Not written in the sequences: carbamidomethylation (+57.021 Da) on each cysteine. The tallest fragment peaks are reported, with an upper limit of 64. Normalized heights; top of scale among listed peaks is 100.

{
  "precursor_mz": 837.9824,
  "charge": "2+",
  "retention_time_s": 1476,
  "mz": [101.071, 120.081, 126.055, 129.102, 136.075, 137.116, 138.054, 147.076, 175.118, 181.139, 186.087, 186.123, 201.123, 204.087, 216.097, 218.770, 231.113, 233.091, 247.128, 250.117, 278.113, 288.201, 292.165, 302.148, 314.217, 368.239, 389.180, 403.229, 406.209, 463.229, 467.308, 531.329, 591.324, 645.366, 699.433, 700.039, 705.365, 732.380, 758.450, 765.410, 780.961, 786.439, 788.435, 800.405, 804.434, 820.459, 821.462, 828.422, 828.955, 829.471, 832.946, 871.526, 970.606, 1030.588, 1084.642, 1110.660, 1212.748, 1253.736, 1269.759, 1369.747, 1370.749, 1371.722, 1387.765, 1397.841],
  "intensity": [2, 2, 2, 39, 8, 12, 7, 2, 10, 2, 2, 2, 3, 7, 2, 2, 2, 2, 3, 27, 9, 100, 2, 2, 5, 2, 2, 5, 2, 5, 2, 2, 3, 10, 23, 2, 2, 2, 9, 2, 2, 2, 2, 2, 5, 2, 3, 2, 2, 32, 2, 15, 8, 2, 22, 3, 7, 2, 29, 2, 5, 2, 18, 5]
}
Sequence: NYKGKNVLINKDIR
ID confidence: 99%
Calculated mass: 1673.9577 Da
Precursor mass error: -4.4 ppm
Intensity explained: 76%
Bonds covered: 13 of 13
From protein: Calreticulin (CALR, P27797)
Protein positions: 149-162
Fragment annotation:
288.201 → y2
829.471 → precursor-NH3^2
1269.759 → y11
250.117 → a2
699.433 → y12^2
1084.642 → y9
1387.765 → b12
871.526 → y7
645.366 → y5
175.118 → y1
758.450 → y6
278.113 → b2
136.075 → immonium Y
970.606 → y8
1212.748 → y10
463.229 → b4
1370.749 → b12-NH3
314.217 → int KGK
804.434 → b7
1397.841 → y12
403.229 → y3
591.324 → b5
292.165 → int YK
406.209 → b3
780.961 → y13^2
389.180 → b3-NH3
1369.747 → b12-H2O
1030.588 → b9
186.123 → int KG
531.329 → y4
705.365 → b6

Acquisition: Source species: Homo sapiens. Experimental condition: material: cell lysate; method: SILAC, Q Exactive; silac pair: MCF-10A vs MCF-7. The experiment used HCD for fragmentation.